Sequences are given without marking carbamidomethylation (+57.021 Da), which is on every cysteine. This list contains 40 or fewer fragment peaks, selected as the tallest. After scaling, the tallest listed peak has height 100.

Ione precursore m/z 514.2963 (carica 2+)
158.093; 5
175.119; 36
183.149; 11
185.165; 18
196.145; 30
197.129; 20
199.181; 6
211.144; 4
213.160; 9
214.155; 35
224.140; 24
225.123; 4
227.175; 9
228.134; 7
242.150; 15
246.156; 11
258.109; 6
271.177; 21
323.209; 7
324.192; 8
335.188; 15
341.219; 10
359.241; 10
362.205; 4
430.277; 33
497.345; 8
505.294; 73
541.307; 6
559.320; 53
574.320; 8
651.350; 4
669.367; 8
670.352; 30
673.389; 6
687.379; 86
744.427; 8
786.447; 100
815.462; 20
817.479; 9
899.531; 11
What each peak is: 175.119 [y1] | 246.156 [y2] | 359.241 [y3] | 430.277 [y4] | 559.320 [y5] | 687.379 [y6] | 786.447 [y7] | 899.531 [y8] | 242.150 [b2] | 341.219 [b3] | 158.093 [y1-NH3] | 541.307 [y5-H2O] | 670.352 [y6-NH3] | 335.188 [y6-H2O++] | 224.140 [b2-H2O] | 225.123 [b2-NH3] | 323.209 [b3-H2O] | 324.192 [b3-NH3] | 651.350 [b6-H2O] | 214.155 [a2] | 505.294 [precursor-H2O++] | 185.165 [int. LV-CO] | 213.160 [int. LV] | 228.134 [int. VQ] | 258.109 [int. QE]
Top hit: QLVQEALAR, 0.90
Mods: none; Monoisotopic mass: 1026.5822 Da; Order not shown by the fragments: none

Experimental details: Organism of origin: Moorella thermoacetica ATCC 39073. Experimental condition: strain: ATCC 39073. Cleaved with trypsin. Acquired on Orbitrap Fusion Lumos with HCD.